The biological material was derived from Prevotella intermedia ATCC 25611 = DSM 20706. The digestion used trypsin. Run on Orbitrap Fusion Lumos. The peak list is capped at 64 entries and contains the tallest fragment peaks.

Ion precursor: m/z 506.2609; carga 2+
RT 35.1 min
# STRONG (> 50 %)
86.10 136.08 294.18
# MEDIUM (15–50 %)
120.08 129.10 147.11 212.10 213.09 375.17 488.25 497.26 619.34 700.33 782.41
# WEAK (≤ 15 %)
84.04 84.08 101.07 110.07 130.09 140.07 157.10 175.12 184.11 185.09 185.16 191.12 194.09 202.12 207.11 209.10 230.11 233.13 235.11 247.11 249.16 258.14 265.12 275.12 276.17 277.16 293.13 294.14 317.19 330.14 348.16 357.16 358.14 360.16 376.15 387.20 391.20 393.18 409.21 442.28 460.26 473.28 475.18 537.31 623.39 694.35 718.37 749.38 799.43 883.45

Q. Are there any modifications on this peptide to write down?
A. No reportable modification.

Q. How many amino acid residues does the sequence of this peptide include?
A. 8 residues.

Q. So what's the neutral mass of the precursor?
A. Take the m/z, subtract 1.00728, multiply what remains by 2, and you get 1010.507 Da.

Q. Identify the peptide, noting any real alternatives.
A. QTYLPDFK 99%

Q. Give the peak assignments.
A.
- 147.11: y1
- 294.18: y2
- 409.21: y3
- 619.34: y5
- 782.41: y6
- 883.45: y7
- 230.11: b2
- 393.18: b3
- 129.10: y1-H2O
- 130.09: y1-NH3
- 276.17: y2-H2O
- 277.16: y2-NH3
- 391.20: y3-H2O
- 212.10: b2-H2O
- 213.09: b2-NH3
- 375.17: b3-H2O
- 376.15: b3-NH3
- 488.25: b4-H2O
- 700.33: b6-H2O
- 101.07: a1
- 202.12: a2
- 497.26: prec-H2O++
- 247.11: int(TY-H2O)
- 265.12: int(TY)
- 360.16: int(PDF)
- 84.04: imm Q-NH3
- 84.08: imm K-NH3
- 86.10: imm L/I
- 120.08: imm F
- 136.08: imm Y

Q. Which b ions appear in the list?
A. b2 and b3.

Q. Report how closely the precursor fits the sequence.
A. Calculated m/z 506.2609 implies an error of 0.0 ppm.